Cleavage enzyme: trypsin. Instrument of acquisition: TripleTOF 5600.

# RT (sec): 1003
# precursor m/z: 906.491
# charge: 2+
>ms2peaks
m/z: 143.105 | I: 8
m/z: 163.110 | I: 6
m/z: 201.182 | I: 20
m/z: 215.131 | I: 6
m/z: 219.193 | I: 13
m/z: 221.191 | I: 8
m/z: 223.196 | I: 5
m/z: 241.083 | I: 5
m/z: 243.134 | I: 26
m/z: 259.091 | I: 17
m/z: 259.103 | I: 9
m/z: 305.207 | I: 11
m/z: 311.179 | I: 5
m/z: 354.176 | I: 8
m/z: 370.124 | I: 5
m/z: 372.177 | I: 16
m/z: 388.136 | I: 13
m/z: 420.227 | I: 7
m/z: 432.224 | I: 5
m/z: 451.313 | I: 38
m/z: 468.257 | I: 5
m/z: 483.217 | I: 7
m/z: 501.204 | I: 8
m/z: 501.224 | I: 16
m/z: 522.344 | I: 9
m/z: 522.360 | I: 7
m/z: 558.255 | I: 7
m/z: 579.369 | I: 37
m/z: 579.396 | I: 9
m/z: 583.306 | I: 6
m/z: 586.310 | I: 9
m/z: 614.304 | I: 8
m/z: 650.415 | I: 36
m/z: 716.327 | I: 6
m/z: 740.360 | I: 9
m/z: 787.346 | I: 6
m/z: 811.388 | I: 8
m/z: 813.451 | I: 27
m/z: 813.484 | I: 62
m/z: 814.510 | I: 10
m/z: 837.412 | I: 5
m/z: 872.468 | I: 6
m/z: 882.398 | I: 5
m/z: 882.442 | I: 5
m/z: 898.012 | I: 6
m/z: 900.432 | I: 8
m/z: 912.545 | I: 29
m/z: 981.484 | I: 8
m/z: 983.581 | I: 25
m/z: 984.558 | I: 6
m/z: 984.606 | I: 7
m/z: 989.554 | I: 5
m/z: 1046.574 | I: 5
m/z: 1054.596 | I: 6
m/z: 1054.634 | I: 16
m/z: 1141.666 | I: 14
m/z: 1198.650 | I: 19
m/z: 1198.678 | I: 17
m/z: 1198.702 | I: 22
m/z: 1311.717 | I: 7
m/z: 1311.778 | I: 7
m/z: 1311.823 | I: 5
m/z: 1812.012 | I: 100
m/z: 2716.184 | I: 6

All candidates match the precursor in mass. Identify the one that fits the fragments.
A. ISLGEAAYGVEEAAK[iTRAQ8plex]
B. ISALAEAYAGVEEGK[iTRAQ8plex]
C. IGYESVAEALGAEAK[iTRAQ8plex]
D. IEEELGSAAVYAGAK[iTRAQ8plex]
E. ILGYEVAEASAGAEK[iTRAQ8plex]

Which one? D, IEEELGSAAVYAGAK[iTRAQ8plex].

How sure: 99%
What each peak is:
m/z 241.083: int EE-H2O
m/z 243.134: b2
m/z 259.091: int EE
m/z 370.124: int EEE-H2O
m/z 372.177: b3
m/z 388.136: int EEE
m/z 451.313: y1
m/z 483.217: b4-H2O
m/z 501.224: b4
m/z 522.360: y2
m/z 579.369: y3
m/z 586.310: a5
m/z 614.304: b5
m/z 650.415: y4
m/z 740.360: b7-H2O
m/z 811.388: b8-H2O
m/z 813.484: y5
m/z 900.432: b9
m/z 912.545: y6
m/z 981.484: b10-H2O
m/z 983.581: y7
m/z 1054.634: y8
m/z 1141.666: y9
m/z 1198.678: y10
m/z 1311.778: y11